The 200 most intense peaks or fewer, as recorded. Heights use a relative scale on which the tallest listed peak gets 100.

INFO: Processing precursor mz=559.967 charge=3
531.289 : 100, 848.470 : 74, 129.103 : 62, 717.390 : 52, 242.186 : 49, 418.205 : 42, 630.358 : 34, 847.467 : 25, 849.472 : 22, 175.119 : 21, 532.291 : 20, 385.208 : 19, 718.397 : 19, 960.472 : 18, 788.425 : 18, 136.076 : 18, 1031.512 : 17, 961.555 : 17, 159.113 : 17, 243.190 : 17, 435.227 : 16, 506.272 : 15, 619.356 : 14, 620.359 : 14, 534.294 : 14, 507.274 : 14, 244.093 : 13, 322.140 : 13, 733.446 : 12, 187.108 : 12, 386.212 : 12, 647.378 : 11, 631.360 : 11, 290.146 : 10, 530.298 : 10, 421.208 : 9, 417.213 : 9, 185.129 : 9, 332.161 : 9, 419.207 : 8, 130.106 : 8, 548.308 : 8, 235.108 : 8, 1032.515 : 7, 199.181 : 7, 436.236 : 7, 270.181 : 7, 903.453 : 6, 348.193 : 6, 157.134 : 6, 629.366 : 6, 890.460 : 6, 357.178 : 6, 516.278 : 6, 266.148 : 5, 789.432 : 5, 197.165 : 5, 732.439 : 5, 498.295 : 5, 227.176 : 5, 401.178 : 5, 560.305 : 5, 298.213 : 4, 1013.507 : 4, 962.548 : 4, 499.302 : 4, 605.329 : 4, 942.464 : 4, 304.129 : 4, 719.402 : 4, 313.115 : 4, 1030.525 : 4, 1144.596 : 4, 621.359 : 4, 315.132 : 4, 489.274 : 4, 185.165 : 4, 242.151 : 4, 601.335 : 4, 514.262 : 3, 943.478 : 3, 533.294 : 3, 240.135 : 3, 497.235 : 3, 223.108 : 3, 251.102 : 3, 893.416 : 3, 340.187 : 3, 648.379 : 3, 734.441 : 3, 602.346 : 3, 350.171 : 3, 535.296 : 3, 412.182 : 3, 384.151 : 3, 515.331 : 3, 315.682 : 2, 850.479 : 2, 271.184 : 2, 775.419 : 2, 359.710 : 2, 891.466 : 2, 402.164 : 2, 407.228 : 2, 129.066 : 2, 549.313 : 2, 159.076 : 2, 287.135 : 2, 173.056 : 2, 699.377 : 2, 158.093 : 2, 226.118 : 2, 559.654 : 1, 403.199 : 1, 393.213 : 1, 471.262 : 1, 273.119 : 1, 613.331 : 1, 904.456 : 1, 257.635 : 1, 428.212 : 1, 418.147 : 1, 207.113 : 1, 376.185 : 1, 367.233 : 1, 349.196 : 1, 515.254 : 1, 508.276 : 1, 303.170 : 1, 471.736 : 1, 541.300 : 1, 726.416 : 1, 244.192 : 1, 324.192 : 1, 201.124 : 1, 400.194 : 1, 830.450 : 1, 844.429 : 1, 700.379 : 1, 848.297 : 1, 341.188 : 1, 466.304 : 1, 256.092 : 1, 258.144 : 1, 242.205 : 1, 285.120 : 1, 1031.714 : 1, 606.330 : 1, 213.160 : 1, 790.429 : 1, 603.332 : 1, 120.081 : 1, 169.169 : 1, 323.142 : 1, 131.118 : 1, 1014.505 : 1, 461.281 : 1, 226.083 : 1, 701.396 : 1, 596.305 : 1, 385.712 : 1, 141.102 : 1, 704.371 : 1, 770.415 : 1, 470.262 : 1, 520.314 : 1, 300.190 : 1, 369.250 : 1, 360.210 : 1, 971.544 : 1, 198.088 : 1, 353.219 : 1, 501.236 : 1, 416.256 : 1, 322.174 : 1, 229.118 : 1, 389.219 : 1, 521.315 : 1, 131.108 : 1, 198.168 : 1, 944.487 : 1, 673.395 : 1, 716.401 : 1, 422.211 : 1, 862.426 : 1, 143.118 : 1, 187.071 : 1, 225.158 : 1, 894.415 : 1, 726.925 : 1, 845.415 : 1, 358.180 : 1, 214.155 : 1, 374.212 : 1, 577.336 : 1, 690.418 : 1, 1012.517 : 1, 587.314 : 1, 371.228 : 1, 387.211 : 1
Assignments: y1 at 175.119, y2 at 290.146, y3 at 418.205, y4 at 531.289, y4(2+) at 266.148, y5 at 630.358, y5(2+) at 315.682, y6 at 717.390, y7 at 788.425, y8 at 903.453, y9 at 960.472, y10 at 1031.512, y11 at 1144.596, b2 at 187.108, b3 at 350.171, b4 at 421.208, b5 at 534.294, b6 at 647.378, b9 at 890.460, y1-17 at 158.093, y2-17 at 273.119, y3-18 at 400.194, y3-17 at 401.178, y4-17 at 514.262, y4-17(2+) at 257.635, y5-17 at 613.331, y6-18 at 699.377, y7-18 at 770.415, y9-18 at 942.464, y9-18(2+) at 471.736, y10-18 at 1013.507, b3-18 at 332.161, b4-18 at 403.199, b5-18 at 516.278, b6-18 at 629.366, b11-18 at 1030.525, a2 at 159.113, a3 at 322.174, a4 at 393.213, int(AG) at 129.066, int(AL-28) at 157.134, int(AS) at 159.076, int(GD) at 173.056, int(AL) at 185.129, int(VL-28) at 185.165, int(DA) at 187.071, int(LL-28) at 199.181, int(YA-28) at 207.113, int(VL) at 213.160, int(LQ-28) at 214.155, int(SY-28) at 223.108, int(LL) at 227.176, int(YA) at 235.108, int(ASV-18) at 240.135, int(LQ) at 242.151, int(QD) at 244.093, int(SY) at 251.102, int(ASV) at 258.144, int(ALL) at 298.213, int(SVL) at 300.190, int(SYA-18) at 304.129, int(AGDA) at 315.132, int(SYA) at 322.140, int(YAL) at 348.193, int(LQD) at 357.178, int(ALLA) at 369.250, int(ASVL) at 371.228, int(SYAL) at 435.227, imm Y at 136.076, int(SYA)+i at 323.142, int(YAL)+i at 349.196, int(LQD)+i at 358.180, y3+i at 419.207, b4+i at 422.211, y4+i at 532.291, y4+2i at 533.294, b5+i at 535.296, y5+i at 631.360, b6+i at 648.379, y6-18+i at 700.379, y6+i at 718.397, y6+2i at 719.402, y7+i at 789.432, y7+2i at 790.429, b9+i at 891.466, y8+i at 904.456, y10-18+i at 1014.505, y10+i at 1032.515
Plausible peptides:
- VSYALLAGDASVLQDR	0.99
Mods: none | Elemental formula: C73H120N20O25 | Intensity explained: 55% | Bond coverage: 14 of 15 | Precursor neutral mass: 1676.879 Da | Specificity: one end was not made by the enzyme | Residues the ladder does not order: V1-S2

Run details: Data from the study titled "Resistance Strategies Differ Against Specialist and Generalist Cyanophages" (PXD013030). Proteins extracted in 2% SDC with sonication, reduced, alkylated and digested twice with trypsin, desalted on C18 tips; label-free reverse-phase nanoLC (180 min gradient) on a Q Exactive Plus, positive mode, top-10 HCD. Sample conditions: organism: Synechococcus; treatment: cyanophage infection. The protein sample was treated with trypsin for digestion. Fragmentation method: HCD.